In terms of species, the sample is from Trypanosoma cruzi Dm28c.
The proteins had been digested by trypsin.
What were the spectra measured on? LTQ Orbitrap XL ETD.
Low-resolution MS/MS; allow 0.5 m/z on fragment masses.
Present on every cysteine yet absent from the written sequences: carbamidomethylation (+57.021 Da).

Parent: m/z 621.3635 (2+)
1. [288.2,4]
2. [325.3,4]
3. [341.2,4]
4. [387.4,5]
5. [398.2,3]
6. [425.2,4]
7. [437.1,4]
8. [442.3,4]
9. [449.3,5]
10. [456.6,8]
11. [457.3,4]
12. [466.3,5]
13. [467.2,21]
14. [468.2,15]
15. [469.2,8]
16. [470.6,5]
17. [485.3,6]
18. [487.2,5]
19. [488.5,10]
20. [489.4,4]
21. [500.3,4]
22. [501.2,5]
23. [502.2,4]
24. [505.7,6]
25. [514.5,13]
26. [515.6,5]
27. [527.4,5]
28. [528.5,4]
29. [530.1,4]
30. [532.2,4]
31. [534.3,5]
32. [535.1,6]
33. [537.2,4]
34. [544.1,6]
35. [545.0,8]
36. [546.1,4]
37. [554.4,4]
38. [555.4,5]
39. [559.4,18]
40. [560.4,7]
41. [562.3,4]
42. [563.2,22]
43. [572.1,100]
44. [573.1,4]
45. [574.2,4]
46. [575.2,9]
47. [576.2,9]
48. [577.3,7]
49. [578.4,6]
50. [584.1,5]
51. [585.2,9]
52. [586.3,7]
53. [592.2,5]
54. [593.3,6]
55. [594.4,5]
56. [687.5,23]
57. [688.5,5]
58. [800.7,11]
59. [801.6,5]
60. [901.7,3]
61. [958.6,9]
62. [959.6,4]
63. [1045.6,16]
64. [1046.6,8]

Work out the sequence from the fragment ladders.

The precursor sits at m/z 621.3635 with charge 2+, so the neutral mass is 1240.712 Da.

y series, read from the C-terminus, beginning at water plus a proton (19.018):
y2 288.2: +269.2 = a gap that fits L/I + R (order open)
y3 387.4: +99.2 = V
y4 488.5: +101.1 = T
y5 559.4: +70.9 = A
y6 687.5: +128.1 = K/Q
y7 800.7: +113.2 = L/I
y8 901.7: +101.0 = T
y9 958.6: +56.9 = G
y10 1045.6: +87.0 = S
Difference between MH+ and the last y ion: 196.1 = a gap that fits P + V (order open)

Take a proton (1.007) as the start and read the b series from the N-terminus:
b? 341.2: +340.2 = a gap, left open
b? 442.3: +101.1 = T
b? 555.4: +113.1 = L/I

Reading, N- to C-terminus: [gap 196.1]SGTL(K/Q)ATV[gap 269.2] (unresolved stretches are given as masses). Read L as L or I.

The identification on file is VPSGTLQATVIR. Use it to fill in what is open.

VP weighs 196.121, for the gap of 196.1.
IR weighs 269.185, for the gap of 269.2.
Whole peptide: calculated 1240.714 Da, measured 1240.712.

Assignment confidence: firm, 99%
Assigned peaks: 288.2 [y(2)] | 341.2 [b(4)] | 387.4 [y(3)] | 442.3 [b(5)] | 488.5 [y(4)] | 489.4 [y(4) 13C] | 514.5 [y(10)-H2O++] | 527.4 [a(6)] | 555.4 [b(6)] | 559.4 [y(5)] | 560.4 [y(5) 13C] | 572.1 [y(11)++] | 687.5 [y(6)] | 688.5 [y(6) 13C] | 800.7 [y(7)] | 801.6 [y(7) 13C] | 901.7 [y(8)] | 958.6 [y(9)] | 959.6 [y(9) 13C] | 1045.6 [y(10)] | 1046.6 [y(10) 13C]